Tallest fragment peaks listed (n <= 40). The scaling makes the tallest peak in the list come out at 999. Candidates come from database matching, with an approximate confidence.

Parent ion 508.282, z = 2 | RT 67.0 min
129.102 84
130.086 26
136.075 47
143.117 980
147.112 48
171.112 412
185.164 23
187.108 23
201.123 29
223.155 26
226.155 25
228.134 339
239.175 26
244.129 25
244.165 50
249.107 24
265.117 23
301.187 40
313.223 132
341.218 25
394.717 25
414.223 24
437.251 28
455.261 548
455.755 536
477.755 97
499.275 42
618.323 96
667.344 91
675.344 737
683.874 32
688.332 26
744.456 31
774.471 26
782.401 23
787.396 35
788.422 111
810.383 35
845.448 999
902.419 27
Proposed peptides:
- AVGLGYPGGPK (prob. 0.99)
PTMs: none | Formula: C47H74N12O13 | Calculated mass: 1014.5498 Da | Cleavages seen: 8 of 10 | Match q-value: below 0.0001 | Precursor neutral mass: 1014.549 Da | Residues the ladder does not order: A1-V2, P7-G8
Fragment assignments: 147.112 [y1] | 244.165 [y2] | 301.187 [y3] | 455.261 [y5] | 618.323 [y6] | 675.344 [y7] | 788.422 [y8] | 394.717 [y8++] | 845.448 [y9] | 171.112 [b2] | 228.134 [b3] | 341.218 [b4] | 129.102 [y1-H2O] | 130.086 [y1-NH3] | 226.155 [y2-H2O] | 143.117 [a2] | 313.223 [a4] | 499.275 [parent-H2O++] | 136.075 [Y immonium]

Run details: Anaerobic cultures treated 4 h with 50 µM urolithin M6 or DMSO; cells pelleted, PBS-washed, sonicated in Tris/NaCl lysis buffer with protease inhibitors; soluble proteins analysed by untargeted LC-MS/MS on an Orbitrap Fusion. The sample: material: cell lysate; treatment: vehicle (DMSO); time: 4 h. Proteins were proteolysed with trypsin. Acquisition instrument: Orbitrap Fusion.